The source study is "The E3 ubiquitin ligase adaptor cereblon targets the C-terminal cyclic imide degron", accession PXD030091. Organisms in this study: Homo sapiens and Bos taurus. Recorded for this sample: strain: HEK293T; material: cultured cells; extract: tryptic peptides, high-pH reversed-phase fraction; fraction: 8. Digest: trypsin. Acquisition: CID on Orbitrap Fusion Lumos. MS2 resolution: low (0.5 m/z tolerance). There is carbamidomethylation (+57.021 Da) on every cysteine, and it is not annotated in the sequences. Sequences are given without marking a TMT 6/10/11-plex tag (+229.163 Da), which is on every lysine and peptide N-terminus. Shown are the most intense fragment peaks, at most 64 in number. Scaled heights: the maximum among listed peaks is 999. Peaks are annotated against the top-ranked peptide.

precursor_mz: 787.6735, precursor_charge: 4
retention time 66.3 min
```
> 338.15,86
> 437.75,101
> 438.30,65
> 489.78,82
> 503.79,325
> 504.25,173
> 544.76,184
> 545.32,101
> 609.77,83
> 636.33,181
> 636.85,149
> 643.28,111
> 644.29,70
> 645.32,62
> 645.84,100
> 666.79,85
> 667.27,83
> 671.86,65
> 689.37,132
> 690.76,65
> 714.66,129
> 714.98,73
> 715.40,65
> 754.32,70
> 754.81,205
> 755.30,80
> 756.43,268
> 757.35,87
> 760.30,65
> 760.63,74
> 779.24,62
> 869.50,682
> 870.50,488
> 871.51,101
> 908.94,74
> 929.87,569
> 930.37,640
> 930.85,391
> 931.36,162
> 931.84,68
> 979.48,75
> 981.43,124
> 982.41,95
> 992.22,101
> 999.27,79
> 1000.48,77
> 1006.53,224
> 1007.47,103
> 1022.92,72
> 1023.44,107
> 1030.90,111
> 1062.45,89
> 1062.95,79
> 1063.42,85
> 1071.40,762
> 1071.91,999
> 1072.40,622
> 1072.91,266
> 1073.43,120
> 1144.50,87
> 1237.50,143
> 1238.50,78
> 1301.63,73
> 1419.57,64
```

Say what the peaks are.
437.75,y5++
666.79,y9++
930.37,y14++
979.48,y15++ +V
1023.44,y16++ +S
1071.91,y17++ +P
714.98,y17+++
643.28,b4
756.43,b5 +L
869.50,b6 +L
1006.53,b7 +H
503.79,b7++
645.84,b10++ +PSV
908.94,b15++
1030.90,b17++ +ED
992.22,b23+++
757.35,b5 M+1
870.50,b6 M+1
1007.47,b7 M+1

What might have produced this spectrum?
EIGNLLHPSVPISNDEDVDNKVER - 99%

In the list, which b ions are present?
b4, b5, b6, b7, b10, b15, b17 and b23.

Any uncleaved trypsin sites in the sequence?
It contains 1, located after K21.

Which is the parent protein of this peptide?
Serine--tRNA ligase, cytoplasmic (SARS1, P49591, Homo sapiens), residues 134 to 157.

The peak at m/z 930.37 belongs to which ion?
The identity of the m/z 930.37 peak is y14++: the last 14 residues (PISNDEDVDNKVER), charge 2+.